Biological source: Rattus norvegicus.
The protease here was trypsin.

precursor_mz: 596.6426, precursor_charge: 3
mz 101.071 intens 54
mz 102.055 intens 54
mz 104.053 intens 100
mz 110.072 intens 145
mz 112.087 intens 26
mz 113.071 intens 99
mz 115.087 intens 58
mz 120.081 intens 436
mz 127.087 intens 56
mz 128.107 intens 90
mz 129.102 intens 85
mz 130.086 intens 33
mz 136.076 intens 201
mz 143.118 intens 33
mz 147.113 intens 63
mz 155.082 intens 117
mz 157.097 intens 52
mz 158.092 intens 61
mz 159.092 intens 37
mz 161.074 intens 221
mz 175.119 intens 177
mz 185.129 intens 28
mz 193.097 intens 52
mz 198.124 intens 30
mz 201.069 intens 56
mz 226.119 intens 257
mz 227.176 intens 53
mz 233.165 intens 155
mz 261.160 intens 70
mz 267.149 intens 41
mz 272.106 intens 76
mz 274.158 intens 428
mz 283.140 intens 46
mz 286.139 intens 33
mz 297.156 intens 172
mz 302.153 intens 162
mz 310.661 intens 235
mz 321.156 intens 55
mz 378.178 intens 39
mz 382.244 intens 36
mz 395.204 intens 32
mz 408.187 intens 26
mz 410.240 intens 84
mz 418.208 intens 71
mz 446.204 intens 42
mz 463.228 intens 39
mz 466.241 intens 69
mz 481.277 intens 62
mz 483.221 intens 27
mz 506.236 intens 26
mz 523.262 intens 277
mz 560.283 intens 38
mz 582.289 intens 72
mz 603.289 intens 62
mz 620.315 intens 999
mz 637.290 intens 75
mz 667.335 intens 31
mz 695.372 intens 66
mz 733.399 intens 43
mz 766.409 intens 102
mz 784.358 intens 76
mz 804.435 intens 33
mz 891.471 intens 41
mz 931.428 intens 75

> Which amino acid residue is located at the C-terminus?
Residue: arginine (R).

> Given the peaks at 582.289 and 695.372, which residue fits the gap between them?
Subtraction gives 113.083, which matches the residue mass of leucine or isoleucine (L/I) (113.084).

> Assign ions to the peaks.
- 175.119: y1
- 395.204: y3
- 466.241: y4
- 523.262: y5
- 620.315: y6
- 310.661: y6(2+)
- 733.399: y7
- 804.435: y8
- 891.471: y9
- 157.097: b2
- 286.139: b3
- 582.289: b6
- 695.372: b7
- 766.409: b8
- 158.092: y1-NH3
- 321.156: y2-NH3
- 378.178: y3-NH3
- 506.236: y5-NH3
- 603.289: y6-NH3
- 129.102: a2
- 127.087: int PG-CO
- 155.082: int PG
- 185.129: int AL
- 198.124: int PQ-CO
- 226.119: int PQ
- 283.140: int PGAG
- 297.156: int PQA
- 410.240: int PQAL
- 446.204: int PGAGY
- 481.277: int PQALA
- 101.071: Q immonium
- 102.055: E immonium
- 104.053: M immonium
- 112.087: R-NH3 immonium
- 136.076: Y immonium

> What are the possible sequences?
- VGEPQALAMSAIPGAGYR 0.99

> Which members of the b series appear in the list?
b2, b3, b6, b7 and b8.